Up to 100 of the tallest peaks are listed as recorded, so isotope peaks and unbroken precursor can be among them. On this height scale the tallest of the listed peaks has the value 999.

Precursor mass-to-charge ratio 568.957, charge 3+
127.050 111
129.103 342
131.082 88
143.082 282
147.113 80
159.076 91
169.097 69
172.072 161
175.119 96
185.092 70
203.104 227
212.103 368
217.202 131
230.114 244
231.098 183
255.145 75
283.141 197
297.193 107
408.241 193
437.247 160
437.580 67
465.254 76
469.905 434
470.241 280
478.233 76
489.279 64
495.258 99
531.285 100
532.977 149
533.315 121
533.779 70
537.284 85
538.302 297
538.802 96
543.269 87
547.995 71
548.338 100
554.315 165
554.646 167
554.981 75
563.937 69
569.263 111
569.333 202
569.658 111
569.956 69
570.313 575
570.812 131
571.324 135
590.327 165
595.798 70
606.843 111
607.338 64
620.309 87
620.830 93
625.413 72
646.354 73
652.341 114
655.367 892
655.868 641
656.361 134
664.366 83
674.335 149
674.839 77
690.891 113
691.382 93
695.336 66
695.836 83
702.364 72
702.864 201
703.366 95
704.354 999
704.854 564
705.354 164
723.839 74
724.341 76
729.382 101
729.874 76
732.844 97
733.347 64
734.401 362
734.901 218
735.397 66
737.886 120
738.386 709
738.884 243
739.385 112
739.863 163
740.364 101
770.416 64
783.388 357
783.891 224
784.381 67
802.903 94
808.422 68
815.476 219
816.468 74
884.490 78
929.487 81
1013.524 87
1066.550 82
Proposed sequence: TEATLEDEQTRRQK
Estimated confidence: strong, 90%
Other contenders: n/a
Formula: C68H117N23O28
Calculated monoisotopic mass: 1703.8438 Da
Bond coverage: 3 of 13
Source protein: Ribosome-binding protein 1 (Rrbp1, Q6ZPS0)
Location: 691-704
Species: Mus musculus
Order not shown by the fragments: T1-E2, T4-Q13
Interpreted peaks: [(147.11, "y1"), (702.36, "y11²⁺"), (737.89, "y12²⁺"), (231.10, "b2"), (129.10, "y1-H2O"), (203.10, "a2")]

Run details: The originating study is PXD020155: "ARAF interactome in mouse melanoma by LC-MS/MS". Sample origin: Mus musculus. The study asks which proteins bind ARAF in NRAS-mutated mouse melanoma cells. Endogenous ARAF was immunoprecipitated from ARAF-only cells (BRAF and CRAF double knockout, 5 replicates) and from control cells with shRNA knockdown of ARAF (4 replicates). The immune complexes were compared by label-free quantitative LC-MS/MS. Recorded for this sample: strain: NRAS-mutated mouse melanoma cells; material: cultured melanoma cells; medium: HAM F-12 with 10% fetal bovine serum; extract: anti-ARAF immunoprecipitation, on-bead tryptic digest. Peptides were produced with trypsin as the protease. Note that the data were acquired on Q Exactive HF-X with HCD fragmentation.